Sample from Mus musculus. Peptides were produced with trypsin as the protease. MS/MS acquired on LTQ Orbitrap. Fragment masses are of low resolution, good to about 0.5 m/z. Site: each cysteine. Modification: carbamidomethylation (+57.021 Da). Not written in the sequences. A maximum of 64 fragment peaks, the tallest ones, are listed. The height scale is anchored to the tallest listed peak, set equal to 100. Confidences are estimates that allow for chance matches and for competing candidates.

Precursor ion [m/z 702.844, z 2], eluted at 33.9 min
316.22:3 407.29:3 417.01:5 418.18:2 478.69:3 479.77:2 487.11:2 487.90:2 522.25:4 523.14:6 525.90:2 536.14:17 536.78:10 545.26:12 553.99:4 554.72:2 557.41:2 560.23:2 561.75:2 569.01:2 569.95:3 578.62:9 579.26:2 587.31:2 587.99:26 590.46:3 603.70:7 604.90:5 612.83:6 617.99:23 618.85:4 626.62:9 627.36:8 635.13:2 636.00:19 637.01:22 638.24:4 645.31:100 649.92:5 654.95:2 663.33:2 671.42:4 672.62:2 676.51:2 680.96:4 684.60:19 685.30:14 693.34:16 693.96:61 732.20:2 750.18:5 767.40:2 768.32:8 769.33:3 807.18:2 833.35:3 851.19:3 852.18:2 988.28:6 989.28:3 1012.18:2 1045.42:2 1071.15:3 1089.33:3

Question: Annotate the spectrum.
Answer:
m/z 417.01: y3
m/z 418.18: y3 iso1
m/z 536.14: y4-H2O
m/z 545.26: b9^2
m/z 587.99: y9^2
m/z 626.62: b10^2
m/z 637.01: b5
m/z 645.31: y10^2
m/z 693.96: p-H2O^2
m/z 732.20: b6-H2O
m/z 750.18: b6
m/z 768.32: y6
m/z 769.33: y6 iso1
m/z 833.35: b7-H2O
m/z 851.19: b7
m/z 988.28: b8
m/z 989.28: b8 iso1
m/z 1089.33: b9

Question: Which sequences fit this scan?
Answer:
- DDR(+6)EDITHTYK(+6), probability 0.99

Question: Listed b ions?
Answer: b5, b6, b7, b8, b9 and b10.

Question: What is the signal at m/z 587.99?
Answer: The ion y9^2 accounts for m/z 587.99: the last 9 residues (REDITHTYK), charge 2+.

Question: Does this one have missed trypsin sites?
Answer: None.

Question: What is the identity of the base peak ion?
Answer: m/z 645.31 is due to y10^2, that is, the last 10 residues (DREDITHTYK), charge 2+.